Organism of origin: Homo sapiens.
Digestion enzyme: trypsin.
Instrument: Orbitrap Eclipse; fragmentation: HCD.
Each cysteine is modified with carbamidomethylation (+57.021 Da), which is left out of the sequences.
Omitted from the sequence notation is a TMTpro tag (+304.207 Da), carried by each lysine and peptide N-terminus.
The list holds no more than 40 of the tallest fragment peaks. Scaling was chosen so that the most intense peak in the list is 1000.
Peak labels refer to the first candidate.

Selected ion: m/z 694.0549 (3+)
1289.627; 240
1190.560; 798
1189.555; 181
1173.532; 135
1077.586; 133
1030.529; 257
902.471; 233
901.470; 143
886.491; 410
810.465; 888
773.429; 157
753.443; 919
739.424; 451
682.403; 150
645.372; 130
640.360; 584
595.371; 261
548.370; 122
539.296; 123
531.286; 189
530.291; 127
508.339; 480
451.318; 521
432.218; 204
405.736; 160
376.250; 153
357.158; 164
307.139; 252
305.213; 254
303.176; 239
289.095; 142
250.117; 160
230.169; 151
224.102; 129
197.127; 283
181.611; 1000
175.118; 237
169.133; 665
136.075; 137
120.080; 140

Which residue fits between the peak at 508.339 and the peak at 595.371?
Between the peaks lies a gap of 87.032, matching serine (S), for which the residue mass is 87.032.

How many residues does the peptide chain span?
It has 15 residues.

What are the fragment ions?
y1 = 451.318, y2 = 508.339, y3 = 595.371, y4 = 682.403, y5 = 739.424, y6 = 886.491, b1 = 376.250, b3 = 640.360, b4 = 753.443, b5 = 810.465, b8-H2O = 1077.586, imm(F) = 120.080, imm(Y) = 136.075, intact tag = 305.213

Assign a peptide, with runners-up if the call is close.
{"ATYIGPSTVFGSSGK": "99%"}